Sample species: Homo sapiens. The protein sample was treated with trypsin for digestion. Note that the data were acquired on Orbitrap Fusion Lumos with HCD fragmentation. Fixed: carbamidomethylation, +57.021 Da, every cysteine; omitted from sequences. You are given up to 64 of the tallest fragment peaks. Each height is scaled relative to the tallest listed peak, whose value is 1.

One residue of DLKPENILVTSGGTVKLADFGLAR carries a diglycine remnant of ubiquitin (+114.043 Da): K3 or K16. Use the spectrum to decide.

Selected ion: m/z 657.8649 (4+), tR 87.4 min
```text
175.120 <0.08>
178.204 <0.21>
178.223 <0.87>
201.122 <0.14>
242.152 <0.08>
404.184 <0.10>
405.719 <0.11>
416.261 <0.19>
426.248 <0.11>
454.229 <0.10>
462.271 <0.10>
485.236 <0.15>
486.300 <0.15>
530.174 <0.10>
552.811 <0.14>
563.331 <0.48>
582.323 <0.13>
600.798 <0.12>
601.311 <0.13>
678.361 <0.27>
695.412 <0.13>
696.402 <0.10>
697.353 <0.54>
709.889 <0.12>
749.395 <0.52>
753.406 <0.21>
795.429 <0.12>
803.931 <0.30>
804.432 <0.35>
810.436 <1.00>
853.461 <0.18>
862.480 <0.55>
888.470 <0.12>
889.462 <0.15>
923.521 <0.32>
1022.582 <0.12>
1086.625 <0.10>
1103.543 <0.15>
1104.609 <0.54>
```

K16 fits b_7 at 810.436, b_8 at 923.521 and y_9 at 1104.609; the alternative, K3, fails to. The answer is K16, corresponding to DLKPENILVTSGGTVK[+114.0429]LADFGLAR.

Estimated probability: 0.99
Annotation:
175.120,y_1
201.122,a_2
242.152,int GLA
405.719,b_7++
416.261,y_4
454.229,int PENI
462.271,b_8++
552.811,y_9++
563.331,y_5
678.361,y_6
697.353,b_6
709.889,y_13++
749.395,y_7
753.406,y_14++
795.429,y_15-NH3++
803.931,y_15++
804.432,y_15++ iso1
810.436,b_7
853.461,y_16++
862.480,y_8
923.521,b_8
1022.582,b_9
1104.609,y_9